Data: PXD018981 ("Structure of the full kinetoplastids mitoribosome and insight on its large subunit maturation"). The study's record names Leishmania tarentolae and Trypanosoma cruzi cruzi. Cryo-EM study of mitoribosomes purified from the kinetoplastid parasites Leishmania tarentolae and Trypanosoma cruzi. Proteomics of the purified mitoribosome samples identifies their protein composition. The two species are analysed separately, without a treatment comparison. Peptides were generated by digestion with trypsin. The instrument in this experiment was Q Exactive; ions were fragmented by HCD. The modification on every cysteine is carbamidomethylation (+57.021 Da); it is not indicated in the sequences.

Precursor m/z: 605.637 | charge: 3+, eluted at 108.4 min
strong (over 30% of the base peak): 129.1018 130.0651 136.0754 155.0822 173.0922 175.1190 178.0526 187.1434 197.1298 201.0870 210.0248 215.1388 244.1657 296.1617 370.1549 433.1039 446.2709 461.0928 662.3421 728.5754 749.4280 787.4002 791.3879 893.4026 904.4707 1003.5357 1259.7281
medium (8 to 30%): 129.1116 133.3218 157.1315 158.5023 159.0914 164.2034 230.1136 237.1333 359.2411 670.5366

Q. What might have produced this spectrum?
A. {"EALETMHVLESESLAR": 0.99}

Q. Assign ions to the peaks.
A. 129.1116 [immonium R]; 173.0922 [a2]; 175.1190 [y1]; 201.0870 [b2]; 296.1617 [b3-H2O]; 359.2411 [y3]; 370.1549 [int(TMH)]; 446.2709 [y4]; 662.3421 [y6]; 791.3879 [y7]; 893.4026 [b8-H2O]; 904.4707 [y8]; 1003.5357 [y9]

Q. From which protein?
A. Uncharacterized protein (LtaPh_2209500, A0A640KGX4, Leishmania tarentolae), residues 417 to 432.